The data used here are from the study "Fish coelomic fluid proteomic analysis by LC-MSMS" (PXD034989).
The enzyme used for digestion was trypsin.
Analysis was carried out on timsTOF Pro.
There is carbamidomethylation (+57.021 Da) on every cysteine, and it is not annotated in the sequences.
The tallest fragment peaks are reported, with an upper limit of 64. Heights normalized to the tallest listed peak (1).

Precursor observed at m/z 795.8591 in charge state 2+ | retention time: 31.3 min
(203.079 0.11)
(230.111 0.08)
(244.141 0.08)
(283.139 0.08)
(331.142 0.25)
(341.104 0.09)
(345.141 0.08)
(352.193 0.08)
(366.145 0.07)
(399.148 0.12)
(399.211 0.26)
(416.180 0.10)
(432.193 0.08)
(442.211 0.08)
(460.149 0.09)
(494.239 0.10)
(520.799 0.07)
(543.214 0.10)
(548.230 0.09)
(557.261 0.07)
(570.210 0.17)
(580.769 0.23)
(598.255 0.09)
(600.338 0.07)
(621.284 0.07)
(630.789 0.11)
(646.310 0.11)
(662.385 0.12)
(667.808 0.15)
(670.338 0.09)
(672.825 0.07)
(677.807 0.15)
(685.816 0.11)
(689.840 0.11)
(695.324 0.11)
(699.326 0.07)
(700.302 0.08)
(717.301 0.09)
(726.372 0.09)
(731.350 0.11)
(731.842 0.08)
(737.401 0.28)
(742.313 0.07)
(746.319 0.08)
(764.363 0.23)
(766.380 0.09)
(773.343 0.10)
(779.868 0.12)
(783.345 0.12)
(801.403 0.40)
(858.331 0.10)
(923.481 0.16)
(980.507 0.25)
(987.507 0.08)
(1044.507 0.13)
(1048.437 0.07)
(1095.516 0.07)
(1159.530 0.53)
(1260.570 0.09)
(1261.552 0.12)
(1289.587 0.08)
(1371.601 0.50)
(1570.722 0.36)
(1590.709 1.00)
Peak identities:
  1590.71 p
  1371.60 y12-NH3
  801.40 y7
  737.40 y7-CH4SO
  399.21 y3
  980.51 y9-CH4SO
  331.14 b3
  923.48 y8-CH4SO
  1044.51 y9
  1261.55 b12-H2O
  630.79 y11²⁺
  685.82 y12-H2O²⁺
  494.24 y8²⁺
  1260.57 y11
  726.37 y6-H2O
  345.14 int(QES)
  700.30 b13-NH3²⁺
  557.26 y10-H2O²⁺
Best match: MAQESGWGVM[Oxidation]VSHR (confidence 0.90)
PTMs: oxidation on M10
Monoisotopic mass: 1589.7079 Da
Precursor error: -2.7 ppm
Cleavages seen: 5 of 13
Precursor neutral mass: 1589.704 Da